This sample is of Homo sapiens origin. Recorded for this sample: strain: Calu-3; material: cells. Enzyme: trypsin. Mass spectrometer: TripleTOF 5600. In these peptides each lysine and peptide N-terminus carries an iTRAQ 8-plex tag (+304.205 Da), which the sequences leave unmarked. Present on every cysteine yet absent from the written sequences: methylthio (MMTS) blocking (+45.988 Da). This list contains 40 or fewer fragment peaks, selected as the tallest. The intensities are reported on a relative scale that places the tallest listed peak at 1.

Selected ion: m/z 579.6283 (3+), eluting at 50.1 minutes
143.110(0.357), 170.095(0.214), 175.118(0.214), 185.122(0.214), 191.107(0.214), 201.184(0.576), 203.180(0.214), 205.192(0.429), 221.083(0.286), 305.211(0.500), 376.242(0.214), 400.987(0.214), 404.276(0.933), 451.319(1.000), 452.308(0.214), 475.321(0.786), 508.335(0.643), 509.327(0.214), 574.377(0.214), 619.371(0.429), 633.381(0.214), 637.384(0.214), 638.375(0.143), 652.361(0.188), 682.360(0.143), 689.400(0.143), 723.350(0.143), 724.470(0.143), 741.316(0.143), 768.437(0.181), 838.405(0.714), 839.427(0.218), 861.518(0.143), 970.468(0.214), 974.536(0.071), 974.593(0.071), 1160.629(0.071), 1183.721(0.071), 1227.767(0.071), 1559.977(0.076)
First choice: VAVCDMMEGK, almost certain, 99%
Monoisotopic mass: 1735.8591 Da
Intensity explained: 49%
Cleavages seen: 8 of 9
Protein: Ubiquitin-conjugating enzyme E2 Z (UBE2Z, Q9H832)
Protein positions: 251-260
Measured neutral mass: 1735.863 Da
Peak assignments: 305.211 tag ion | 404.276 b1 | 451.319 y1 | 475.321 b2 | 508.335 y2 | 574.377 b3 | 619.371 y3-18 | 637.384 y3 | 768.437 y4 | 838.405 b5